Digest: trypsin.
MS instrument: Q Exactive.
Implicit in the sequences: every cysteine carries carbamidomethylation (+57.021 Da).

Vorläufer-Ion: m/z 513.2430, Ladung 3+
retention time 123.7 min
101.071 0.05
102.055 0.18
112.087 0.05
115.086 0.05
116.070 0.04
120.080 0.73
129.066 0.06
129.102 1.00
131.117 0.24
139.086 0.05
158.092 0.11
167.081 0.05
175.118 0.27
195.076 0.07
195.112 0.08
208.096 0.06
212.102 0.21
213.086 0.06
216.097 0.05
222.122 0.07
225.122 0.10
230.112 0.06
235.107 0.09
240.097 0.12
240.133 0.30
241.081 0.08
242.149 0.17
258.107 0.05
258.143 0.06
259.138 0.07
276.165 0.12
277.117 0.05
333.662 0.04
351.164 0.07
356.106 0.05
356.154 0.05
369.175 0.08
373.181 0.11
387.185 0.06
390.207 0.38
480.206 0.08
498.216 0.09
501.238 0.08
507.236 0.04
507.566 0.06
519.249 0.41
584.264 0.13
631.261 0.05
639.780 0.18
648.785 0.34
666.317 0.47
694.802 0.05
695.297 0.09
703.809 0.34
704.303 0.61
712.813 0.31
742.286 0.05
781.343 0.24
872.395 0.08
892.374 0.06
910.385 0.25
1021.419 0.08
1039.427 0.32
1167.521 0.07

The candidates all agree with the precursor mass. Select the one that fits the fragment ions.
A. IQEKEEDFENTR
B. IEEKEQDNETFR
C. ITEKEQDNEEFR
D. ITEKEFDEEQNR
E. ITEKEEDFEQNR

IQEKEEDFENTR, choice A.

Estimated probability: 99%
Ions assigned: 101.07 immonium Q | 102.06 immonium E | 112.09 immonium R-NH3 | 120.08 immonium F | 158.09 y1-NH3 | 175.12 y1 | 216.10 internal NT | 225.12 b2-NH3 | 230.11 internal QE-CO | 240.10 internal QE-H2O | 240.13 internal EK-H2O | 242.15 b2 | 258.11 internal QE | 258.14 internal EK | 259.14 y2-NH3 | 276.17 y2 | 277.12 internal FE | 333.66 y5^2 | 369.18 internal EKE-H2O | 373.18 y3-NH3 | 387.19 internal EKE | 390.21 y3 | 501.24 y4-H2O | 507.24 prec-H2O^3 | 507.57 prec-NH3^3 | 519.25 y4 | 584.26 y9^2 | 639.78 y10-H2O^2 | 648.79 y10^2 | 666.32 y5 | 703.81 y11-H2O^2 | 704.30 y11-NH3^2 | 712.81 y11^2 | 781.34 y6 | 872.40 b7 | 892.37 y7-H2O | 910.39 y7 | 1021.42 y8-H2O | 1039.43 y8 | 1167.52 y9